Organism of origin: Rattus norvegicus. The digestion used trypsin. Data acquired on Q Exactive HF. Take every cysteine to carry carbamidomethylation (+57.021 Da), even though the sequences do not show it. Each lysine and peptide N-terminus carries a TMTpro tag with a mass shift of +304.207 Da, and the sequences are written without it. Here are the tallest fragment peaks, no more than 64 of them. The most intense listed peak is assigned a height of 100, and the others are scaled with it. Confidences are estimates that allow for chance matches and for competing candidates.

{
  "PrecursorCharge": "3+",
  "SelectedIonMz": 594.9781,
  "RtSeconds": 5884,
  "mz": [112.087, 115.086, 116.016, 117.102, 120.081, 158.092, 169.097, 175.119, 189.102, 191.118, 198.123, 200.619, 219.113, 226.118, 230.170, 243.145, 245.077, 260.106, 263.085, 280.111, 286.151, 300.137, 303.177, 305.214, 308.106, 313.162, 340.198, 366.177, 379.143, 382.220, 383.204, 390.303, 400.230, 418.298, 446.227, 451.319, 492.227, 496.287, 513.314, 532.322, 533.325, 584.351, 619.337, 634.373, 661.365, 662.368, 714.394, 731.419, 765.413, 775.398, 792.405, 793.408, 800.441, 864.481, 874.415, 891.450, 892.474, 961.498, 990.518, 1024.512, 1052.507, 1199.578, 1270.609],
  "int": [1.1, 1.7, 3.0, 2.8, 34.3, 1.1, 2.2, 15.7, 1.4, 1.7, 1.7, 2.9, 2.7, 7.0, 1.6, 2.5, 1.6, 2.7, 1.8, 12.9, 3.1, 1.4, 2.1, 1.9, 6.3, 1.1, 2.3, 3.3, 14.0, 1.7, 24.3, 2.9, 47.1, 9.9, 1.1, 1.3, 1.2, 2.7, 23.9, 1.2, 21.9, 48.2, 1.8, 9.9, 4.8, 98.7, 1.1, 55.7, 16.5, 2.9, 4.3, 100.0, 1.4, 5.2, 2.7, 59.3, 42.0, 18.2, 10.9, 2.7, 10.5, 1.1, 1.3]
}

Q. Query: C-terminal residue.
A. Arginine, written R.

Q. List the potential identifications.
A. IDEMVCFALPQR, probability 99%

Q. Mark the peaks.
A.
m/z 112.087: imm(R-NH3)
m/z 120.081: imm(F)
m/z 158.092: y1-NH3
m/z 175.119: y1
m/z 191.118: internal-FA-CO
m/z 198.123: internal-PQ-CO
m/z 200.619: y3^2
m/z 219.113: internal-FA
m/z 226.118: internal-PQ
m/z 245.077: internal-DE
m/z 260.106: internal-VC
m/z 280.111: internal-CF-CO
m/z 286.151: y2-NH3
m/z 303.177: y2
m/z 305.214: whole tag
m/z 308.106: internal-CF
m/z 379.143: internal-CFA
m/z 382.220: y3-H2O
m/z 383.204: y3-NH3
m/z 390.303: a1
m/z 400.230: y3
m/z 418.298: b1
m/z 446.227: y7^2
m/z 492.227: internal-CFAL
m/z 496.287: y4-NH3
m/z 513.314: y4
m/z 533.325: b2
m/z 584.351: y5
m/z 634.373: a3
m/z 662.368: b3
m/z 714.394: y6-NH3
m/z 731.419: y6
m/z 765.413: a4
m/z 775.398: b4-H2O
m/z 793.408: b4
m/z 864.481: a5
m/z 874.415: y7-NH3
m/z 891.450: y7
m/z 892.474: b5
m/z 990.518: y8
m/z 1024.512: a6
m/z 1052.507: b6
m/z 1199.578: b7
m/z 1270.609: b8

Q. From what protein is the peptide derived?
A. ATPase family AAA domain-containing protein 3A (Atad3a, Q3KRE0), residues 466 to 477.

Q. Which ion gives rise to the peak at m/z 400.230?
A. The ion y3 gives the peak at m/z 400.230; it corresponds to the last 3 residues (PQR), charge 1+.

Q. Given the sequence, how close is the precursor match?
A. We calculate m/z 594.9782, so the error is -0.2 ppm.

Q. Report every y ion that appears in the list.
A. y1, y2, y3, y4, y5, y6, y7 and y8.